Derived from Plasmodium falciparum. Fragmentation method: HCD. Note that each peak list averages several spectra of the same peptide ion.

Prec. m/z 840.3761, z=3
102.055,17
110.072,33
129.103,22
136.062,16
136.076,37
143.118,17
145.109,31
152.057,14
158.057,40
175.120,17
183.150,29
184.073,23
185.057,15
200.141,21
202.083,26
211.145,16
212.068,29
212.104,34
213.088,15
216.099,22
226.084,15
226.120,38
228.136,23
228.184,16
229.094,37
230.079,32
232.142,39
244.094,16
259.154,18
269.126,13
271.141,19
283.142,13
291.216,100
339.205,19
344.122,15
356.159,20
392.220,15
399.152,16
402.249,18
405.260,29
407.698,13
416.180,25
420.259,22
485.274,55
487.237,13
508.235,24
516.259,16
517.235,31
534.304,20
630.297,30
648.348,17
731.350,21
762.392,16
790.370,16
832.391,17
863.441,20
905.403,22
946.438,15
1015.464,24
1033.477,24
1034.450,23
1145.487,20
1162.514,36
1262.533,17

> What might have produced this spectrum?
[iTRAQ4plex]-EQNNTTNSLIDS[Phospho]DTNNNEK[iTRAQ4plex] (probable, 90%)

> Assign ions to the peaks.
102.06 = immonium E, 145.11 = intact tag, 291.22 = y1, 402.25 = y2-H2O, 420.26 = y2, 516.26 = b3, 534.30 = y3, 630.30 = b4, 648.35 = y4, 731.35 = b5, 762.39 = y5, 832.39 = b6, 863.44 = y6, 946.44 = b7, 1015.46 = b8-H2O, 1033.48 = b8, 1162.51 = y9-H3PO4

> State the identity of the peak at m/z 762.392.
m/z 762.392 is labelled y5, which refers to the last 5 residues (NNNEK), charge 1+.

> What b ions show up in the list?
b3, b4, b5, b6, b7 and b8.

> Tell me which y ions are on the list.
y1, y2, y3, y4, y5 and y6.